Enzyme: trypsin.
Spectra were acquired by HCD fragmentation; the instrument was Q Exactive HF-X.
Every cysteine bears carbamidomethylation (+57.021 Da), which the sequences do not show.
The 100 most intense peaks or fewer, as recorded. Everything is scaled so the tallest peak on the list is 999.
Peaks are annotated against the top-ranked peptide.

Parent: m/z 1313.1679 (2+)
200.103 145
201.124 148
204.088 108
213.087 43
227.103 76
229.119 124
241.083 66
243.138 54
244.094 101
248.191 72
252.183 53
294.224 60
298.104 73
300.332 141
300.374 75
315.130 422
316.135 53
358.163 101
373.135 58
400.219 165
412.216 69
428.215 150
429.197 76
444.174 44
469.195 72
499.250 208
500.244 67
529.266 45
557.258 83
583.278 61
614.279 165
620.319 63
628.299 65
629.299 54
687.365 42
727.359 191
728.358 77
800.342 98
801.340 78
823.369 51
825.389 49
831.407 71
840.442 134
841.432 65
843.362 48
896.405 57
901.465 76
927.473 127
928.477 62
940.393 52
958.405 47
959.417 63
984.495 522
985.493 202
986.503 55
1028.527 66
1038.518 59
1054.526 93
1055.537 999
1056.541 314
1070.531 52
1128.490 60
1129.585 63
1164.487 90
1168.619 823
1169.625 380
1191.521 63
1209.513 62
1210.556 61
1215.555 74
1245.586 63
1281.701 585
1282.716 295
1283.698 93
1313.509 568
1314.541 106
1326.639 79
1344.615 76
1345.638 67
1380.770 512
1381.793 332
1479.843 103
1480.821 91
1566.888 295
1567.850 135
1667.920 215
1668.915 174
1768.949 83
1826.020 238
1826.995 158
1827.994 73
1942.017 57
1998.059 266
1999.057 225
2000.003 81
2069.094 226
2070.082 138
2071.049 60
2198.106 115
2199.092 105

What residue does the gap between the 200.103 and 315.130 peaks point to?
Gap of 115.027 observed, consistent with residue mass 115.027 for aspartate (D).

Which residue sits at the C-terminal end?
K, that is, lysine.

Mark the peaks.
- y(2), 252.183
- y(3), 412.216
- y(4), 499.250
- y(5), 614.279
- y(6), 727.359
- y(7), 840.442
- y(8), 927.473
- y(9), 984.495
- y(10), 1055.537
- y(11), 1168.619
- y(12), 1281.701
- y(13), 1380.770
- y(14), 1479.843
- y(15), 1566.888
- y(16), 1667.920
- y(17), 1768.949
- y(20), 1998.059
- y(21), 2069.094
- y(22), 2198.106
- b(2), 200.103
- b(3), 315.130
- b(4), 428.215
- b(5), 557.258
- b(6), 628.299
- b(8), 800.342
- b(10), 958.405
- b(14), 1344.615
- y(10)-NH3, 1038.518
- b(3)-NH3, 298.104
- b(10)-H2O, 940.393
- b(12)-H2O, 1128.490
- a(4), 400.219
- a(5), 529.266
- int. SL, 201.124
- int. DI, 229.119
- int. QD, 244.094
- int. DIE, 358.163
- int. EAGD, 373.135
- int. DIEA, 429.197
- b(3) M+1, 316.135
- b(6) M+1, 629.299
- y(6) M+1, 728.358
- b(8) M+1, 801.340
- y(8) M+1, 928.477
- y(9) M+1, 985.493
- y(9) M+2, 986.503
- y(10) M+1, 1056.541
- y(11) M+1, 1169.625
- y(16) M+1, 1668.915
- y(20) M+1, 1999.057
- y(21) M+1, 2070.082
- y(22) M+1, 2199.092

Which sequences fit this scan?
1. AQDIEAGDGTTSVVIIAGSLLDSCTK(+4.03): secure

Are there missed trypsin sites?
No, none.